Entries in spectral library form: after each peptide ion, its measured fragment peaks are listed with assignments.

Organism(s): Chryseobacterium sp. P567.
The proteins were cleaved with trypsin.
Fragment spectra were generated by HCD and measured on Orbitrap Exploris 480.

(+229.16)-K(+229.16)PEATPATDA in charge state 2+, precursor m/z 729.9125
141.102 0.09
169.097 0.18
175.156 0.03
176.160 0.04
189.087 0.06
202.078 1.00
202.089 0.04
205.082 0.08 [y2]
217.082 0.21
225.156 0.04
230.170 0.39 [whole tag]
252.135 0.04 [int ATP-H2O]
270.146 0.11 [int ATP]
280.079 0.03
280.221 0.06
288.120 0.06 [y3-H2O]
294.218 0.07
298.141 0.03 [int PEA]
306.131 0.11 [y3]
357.222 0.02
385.171 0.14 [int PATD]
393.270 0.09
399.188 0.03 [int PEAT]
407.265 0.28
428.788 0.07
429.290 0.10
430.305 0.05
433.309 0.03
442.783 0.14
443.286 0.15
456.210 0.09 [y5-H2O]
471.300 0.08
471.795 0.15
474.220 0.30 [y5]
479.309 0.23
479.812 0.26
482.257 0.07
484.306 0.09 [b5-H2O++]
484.803 0.13 [b5-NH3++]
493.308 0.45 [b5++]
493.810 0.58
493.851 0.03
499.386 0.03
510.837 0.07
519.818 0.13
520.322 0.13
527.839 0.05
533.331 0.06 [b6-NH3++]
541.840 0.04 [b6++]
542.340 0.07
559.435 0.11 [a1]
563.357 0.04
563.856 0.20
577.353 0.32 [b7++]
577.854 0.65
587.427 0.47 [b1]
592.373 0.04
606.365 0.15
613.880 0.03
614.384 0.10
619.372 0.12 [b8-NH3++]
627.879 0.07 [b8++]
628.377 0.21
629.323 0.13
663.881 0.11
666.359 0.07
676.379 0.03 [b9-H2O++]
676.886 0.14 [b9-NH3++]
685.395 0.10 [b9++]
685.891 0.63
694.896 0.14
698.366 0.04
708.407 0.06
721.414 0.16 [p-NH3++]
813.528 0.08 [b3]
814.533 0.08 [b3 M+1]
828.486 0.03
848.178 0.03
856.566 0.06 [a4]
872.396 0.03 [y9]
873.413 0.03
884.564 0.15 [b4]
885.565 0.17
941.591 0.08
942.595 0.11
957.612 0.07 [a5]
958.618 0.12
967.602 0.06 [b5-H2O]
984.584 0.03
985.612 0.18 [b5]
986.608 0.32
1066.600 0.03
1126.711 0.05
1153.702 0.04 [b7]
1154.710 0.09
1164.732 0.05
1213.665 0.03
1301.703 0.11
1302.694 0.13
1304.714 0.05
ID confidence: 99%

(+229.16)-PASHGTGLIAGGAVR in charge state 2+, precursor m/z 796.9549
110.071 0.20 [H immonium]
141.102 0.06
142.097 0.02
149.527 0.02
158.092 0.03 [y1-NH3]
158.129 0.03
158.136 0.03
159.133 0.04
159.533 0.03
169.097 0.08
175.119 0.38 [y1]
186.087 0.02 [int AGG]
188.159 0.03
195.088 0.04
197.103 0.05
202.066 0.02
202.078 0.59
225.098 0.04
230.170 0.15 [whole tag]
238.118 0.03
247.177 0.03
248.181 1.00
256.129 0.06
257.161 0.06 [y2-NH3]
274.185 0.02 [y2]
285.155 0.03 [int GGAV]
324.130 0.05
328.198 0.03 [y3-NH3]
347.184 0.02
365.193 0.09
375.176 0.03
381.150 0.02
393.188 0.08
450.209 0.03
459.267 0.07 [y5]
475.767 0.07 [b8++]
530.305 0.15 [y6]
532.308 0.04 [b9++]
533.246 0.04
563.348 0.02
567.827 0.05 [b10++]
576.322 0.05
589.327 0.02 [y13-H2O++]
596.338 0.02 [b11++]
600.866 0.16
624.848 0.12 [b12++]
643.386 0.10 [y7]
646.374 0.08
660.367 0.15 [b13++]
669.396 0.37
673.370 0.05
695.393 0.04
703.905 0.04
709.900 0.05 [b14++]
710.319 0.03
712.912 0.43
717.897 0.03
718.395 0.06
748.431 0.26
753.420 0.05
756.470 0.04 [y8]
766.939 0.03
772.945 0.04
778.945 0.04
780.416 0.03 [b6]
787.951 0.19 [p-H2O++]
813.492 0.16 [y9]
837.440 0.03 [b7]
896.531 0.04 [y10-H2O]
922.527 0.06 [a8]
927.546 0.02
950.526 0.10 [b8]
953.553 0.11 [y11-H2O]
1035.614 0.03 [a9]
1043.602 0.02
1063.607 0.08 [b9]
1090.620 0.02
1134.643 0.04 [b10]
1143.700 0.05
1164.299 0.02
1177.632 0.03 [y13-H2O]
1183.690 0.03
1191.666 0.02 [b11]
1200.725 0.28
1248.687 0.06 [b12]
1267.696 0.04
1301.702 0.07
1319.726 0.07 [b13]
1327.715 0.04
1337.785 0.04
1345.733 0.46
1363.740 0.10
1390.802 0.02 [a14]
1417.753 0.03
1418.781 0.09 [b14]
1424.820 0.04
1434.785 0.17
1435.783 0.52
1438.791 0.09
1439.772 0.02
ID confidence: 99%

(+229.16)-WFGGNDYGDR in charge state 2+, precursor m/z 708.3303
110.071 0.06
111.158 0.02
112.087 0.07 [R-NH3 immonium]
113.071 0.02
115.086 0.03
116.071 0.06
120.081 0.04 [F immonium]
136.076 0.26 [Y immonium]
139.839 0.03
157.108 0.03 [y1-H2O]
158.056 0.03
158.092 0.12 [y1-NH3]
159.091 0.04 [W immonium]
173.056 0.02 [int GD]
173.149 0.06
175.119 0.75 [y1]
175.156 0.04
176.160 0.07
186.153 0.04
188.160 0.08
202.078 0.17
213.087 0.02
229.167 0.03
230.170 1.00 [whole tag]
248.181 0.02
251.103 0.02
255.109 0.02
273.119 0.08 [y2-NH3]
287.098 0.02 [int GND]
290.145 0.02 [y2]
312.130 0.02
330.141 0.09 [y3-NH3]
336.119 0.02 [int DYG]
344.120 0.03 [int GGND]
347.168 0.04 [y3]
376.276 0.10
388.255 0.18 [a1]
407.698 0.02
416.250 0.33 [b1]
473.328 0.05
489.360 0.02
491.188 0.03
493.204 0.08 [y4-NH3]
505.319 0.03
510.230 0.97 [y4]
512.739 0.02
517.279 0.02
520.216 0.02
531.278 0.02
535.323 0.06 [a2]
545.310 0.02 [b2-H2O]
563.317 0.17 [b2]
585.354 0.02
603.293 0.03
608.233 0.03 [y5-NH3]
620.339 0.09 [b3]
623.343 0.02
625.257 0.02 [y5]
643.381 0.02
676.403 0.03
676.836 0.02
677.361 0.08 [b4]
687.317 0.02
694.388 0.02
699.323 0.03 [p-H2O++]
699.418 0.02
699.819 0.07 [p-NH3++]
722.272 0.03 [y6-NH3]
763.409 0.02 [a5]
791.402 0.10 [b5]
791.883 0.02
796.322 0.03 [y7]
826.294 0.02
830.477 0.02
834.443 0.06
836.315 0.02 [y8-NH3]
853.342 0.18 [y8]
889.406 0.03 [b6-NH3]
906.429 0.70 [b6]
910.512 0.02
928.491 0.02
983.383 0.02 [y9-NH3]
983.588 0.02
984.093 0.03
984.999 0.02
1000.411 0.36 [y9]
1041.491 0.02
1069.495 0.06 [b7]
1084.417 0.02
1126.515 0.04 [b8]
1186.490 0.19
1240.505 0.06
1241.532 0.18 [b9]
1256.700 0.02
1257.527 0.22
1257.698 0.04
1258.528 0.56
1259.710 0.04
1260.538 0.29
1260.710 0.04
ID confidence: 99%

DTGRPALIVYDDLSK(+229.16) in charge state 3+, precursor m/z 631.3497
110.071 0.02
119.049 0.02
120.081 0.16
136.076 0.70 [Y immonium]
169.097 0.03 [int PA]
175.119 0.07
185.165 0.02 [int IV-CO]
189.087 0.02 [a2]
201.123 0.07 [int LS]
202.077 0.14
207.113 0.01
213.160 0.02 [int IV]
220.097 0.05
228.134 0.02
229.118 0.01 [int DL]
230.170 0.17 [whole tag]
231.061 0.02 [int DD]
233.092 0.02
235.144 0.08 [int VY-CO]
243.108 0.02
248.091 0.04
248.180 0.02
251.102 0.03 [int YD-CO]
263.139 0.04 [int VY]
279.097 0.07 [int YD]
282.181 0.03 [int PAL]
315.176 0.02 [int TGR]
322.139 0.01
345.224 0.05
356.192 0.03 [b7++]
361.176 0.02
376.276 0.43 [y1]
378.166 0.03 [int VYD]
394.124 0.16 [int YDD]
395.265 0.01 [int PALI]
398.737 0.03
412.735 0.04 [b8++]
430.204 0.08 [b4]
444.291 0.02
445.297 0.03 [y2-H2O]
462.305 0.02
463.307 1.00 [y2]
477.323 0.02
493.194 0.02 [int VYDD]
517.308 0.01
518.311 0.03
540.778 0.02
548.355 0.02
553.788 0.04
558.335 0.04
568.357 0.01
575.290 0.02
576.391 0.23 [y3]
578.372 0.01
589.288 0.02
596.354 0.02
598.294 0.05 [b6]
601.819 0.04
622.834 0.02
623.323 0.03
639.812 0.03
653.809 0.09
659.383 0.08
673.407 0.02 [y4-H2O]
681.441 0.02
683.383 0.10 [a7]
691.418 0.24 [y4]
693.345 0.01
694.353 0.02 [b7-NH3]
706.399 0.01
709.434 0.02
711.378 0.39 [b7]
715.320 0.02
753.382 0.02
770.422 0.02
780.506 0.02
787.440 0.05
788.438 0.07 [y5-H2O]
796.466 0.23 [a8]
806.445 0.25 [y5]
823.478 0.02
824.462 0.51 [b8]
884.458 0.03
893.436 0.01
895.534 0.21 [a9]
901.483 0.12
911.447 0.01
912.456 0.01
923.529 0.31 [b9]
951.501 0.02 [y6-H2O]
969.508 0.13 [y6]
997.539 0.01
1058.601 0.02 [a10]
1060.570 0.02
1068.572 0.01 [y7]
1086.594 0.02 [b10]
1201.623 0.04 [b11]
1245.662 0.01
1316.647 0.13 [b12]
1317.650 0.14 [b12 M+1]
ID confidence: 99%

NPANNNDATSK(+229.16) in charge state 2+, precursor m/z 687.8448
132.135 0.02
132.185 0.02
133.071 0.02
141.103 0.07 [int PA-CO]
159.442 0.03
167.082 0.05
169.098 0.09 [int PA]
184.108 0.14 [a2]
186.088 0.04 [int AN]
195.077 0.21 [b2-NH3]
202.078 1.00
209.687 0.04
212.067 0.04
212.103 0.55 [b2]
224.104 0.08
229.093 0.06 [int NN]
230.171 0.22 [whole tag]
246.089 0.03
248.104 0.05
249.087 0.20
264.100 0.04
264.663 0.04
265.130 0.21 [b3-H2O]
266.114 0.33 [b3-NH3]
283.140 0.27 [b3]
299.498 0.04
321.121 0.04
322.567 0.03
329.552 0.03
363.130 0.09
376.276 0.35 [y1]
380.158 0.11 [b4-NH3]
397.184 0.16 [b4]
428.720 0.04
463.308 0.62 [y2]
466.203 0.04
489.285 0.03
489.362 0.04
494.200 0.07 [b5-NH3]
530.533 0.04
546.346 0.05 [y3-H2O]
564.356 0.66 [y3]
574.195 0.03
591.223 0.04
592.206 0.04
617.384 0.05 [y4-H2O]
622.310 0.12 [y10-NH3++]
626.254 0.06 [int PANNND]
630.823 0.14 [y10++]
635.393 0.67 [y4]
652.351 0.06
662.307 0.03
670.819 0.05
704.962 0.03
706.254 0.04
750.419 0.43 [y5]
846.455 0.03 [y6-H2O]
847.435 0.06 [y6-NH3]
864.461 0.32 [y6]
961.482 0.04 [y7-NH3]
978.506 0.25 [y7]
1057.499 0.04
1058.506 0.06
1075.522 0.18 [y8-NH3]
1092.550 0.42 [y8]
1103.515 0.05
1146.553 0.08 [y9-NH3]
1163.590 0.10 [y9]
1164.915 0.06
1174.556 0.06
ID confidence: 99%